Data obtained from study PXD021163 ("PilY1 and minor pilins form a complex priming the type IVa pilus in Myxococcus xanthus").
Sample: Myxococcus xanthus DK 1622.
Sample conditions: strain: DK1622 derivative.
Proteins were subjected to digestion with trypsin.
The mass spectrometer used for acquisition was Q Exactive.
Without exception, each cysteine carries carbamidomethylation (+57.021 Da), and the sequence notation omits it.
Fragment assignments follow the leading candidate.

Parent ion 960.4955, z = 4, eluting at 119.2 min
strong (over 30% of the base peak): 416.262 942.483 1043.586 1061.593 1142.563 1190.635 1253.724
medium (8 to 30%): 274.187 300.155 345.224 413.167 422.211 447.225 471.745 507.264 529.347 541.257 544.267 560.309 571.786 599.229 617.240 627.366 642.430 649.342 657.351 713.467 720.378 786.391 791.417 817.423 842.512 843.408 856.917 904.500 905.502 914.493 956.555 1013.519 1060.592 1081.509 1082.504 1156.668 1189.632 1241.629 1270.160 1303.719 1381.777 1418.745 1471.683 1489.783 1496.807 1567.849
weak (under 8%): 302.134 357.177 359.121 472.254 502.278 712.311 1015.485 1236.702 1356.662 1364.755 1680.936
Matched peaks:
y(2) 274.187
y(3) 345.224
y(4) 416.262
y(5) 529.347
y(6) 642.430
y(7) 713.467
y(8) 842.512
y(9) 956.555
y(10) 1043.586
y(11) 1156.668
y(12) 1253.724
y(12)++ 627.366
y(13) 1381.777
y(14) 1496.807
y(15) 1567.849
y(16) 1680.936
b(4) 544.267
b(5) 657.351
b(6) 786.391
b(7) 843.408
b(7)++ 422.211
b(8) 942.483
b(8)++ 471.745
b(9) 1013.519
b(9)++ 507.264
b(10) 1142.563
b(10)++ 571.786
b(11) 1241.629
b(12) 1356.662
b(13) 1471.683
b(15)++ 856.917
y(12)-NH3 1236.702
y(13)-NH3 1364.755
y(17)-H2O++ 905.502
y(28)-H2O++ 1489.783
a(8) 914.493
internal IEG 300.155
internal DQL 357.177
internal DDQ 359.121
internal GELF 447.225
Candidate sequences:
1. RQQMIEGVAEVDDQLGELFLADQPISNEALIAAVR, almost certain
PTMs: none; Calculated monoisotopic mass: 3837.9571 Da; Precursor error: -1.1 ppm; Intensity explained: 70%; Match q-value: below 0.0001; Protein match: Elongation factor G 1 (fusA1, Q1D9P5); Protein positions: 214-248; Species: Myxococcus xanthus; Measured neutral mass: 3837.953 Da; Order not shown by the fragments: R1-M4, Q14-L15, G16-F19, V34-R35